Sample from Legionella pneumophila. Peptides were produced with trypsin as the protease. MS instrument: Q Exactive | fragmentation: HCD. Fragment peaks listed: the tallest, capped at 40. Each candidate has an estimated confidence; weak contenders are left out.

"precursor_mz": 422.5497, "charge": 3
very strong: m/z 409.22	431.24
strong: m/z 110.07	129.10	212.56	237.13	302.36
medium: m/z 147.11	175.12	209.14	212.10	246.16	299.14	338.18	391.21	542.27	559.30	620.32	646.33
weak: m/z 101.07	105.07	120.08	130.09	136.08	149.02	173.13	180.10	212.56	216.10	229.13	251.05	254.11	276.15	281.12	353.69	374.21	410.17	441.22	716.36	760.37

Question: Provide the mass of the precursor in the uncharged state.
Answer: The value is 1264.627 Da, the product of (m/z − 1.00728) and 3.

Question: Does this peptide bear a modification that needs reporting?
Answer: No, nothing to report.

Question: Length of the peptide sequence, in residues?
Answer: Number of residues: 12.

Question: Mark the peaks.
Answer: {"175.12": "y1", "246.16": "y2", "374.21": "y3", "431.24": "y4", "559.30": "y5", "646.33": "y6", "760.37": "y7", "237.13": "b2", "338.18": "b3", "409.22": "b4", "620.32": "b6", "229.13": "y2-NH3", "542.27": "y5-NH3", "391.21": "b4-H2O", "209.14": "a2", "212.10": "PN internal", "216.10": "SQ internal", "281.12": "PNS-H2O internal", "299.14": "PNS internal", "101.07": "immonium Q", "110.07": "immonium H"}

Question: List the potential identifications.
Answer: HVTAPNSQGQAR, probability 99%

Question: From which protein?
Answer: Nodulation protein E (JBJ86_11725, A0AAN2UYH0), residues 266 to 277 (other genes whose proteins hold it: 3).

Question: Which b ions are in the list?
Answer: b2, b3, b4 and b6.

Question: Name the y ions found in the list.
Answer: y1, y2, y3, y4, y5, y6 and y7.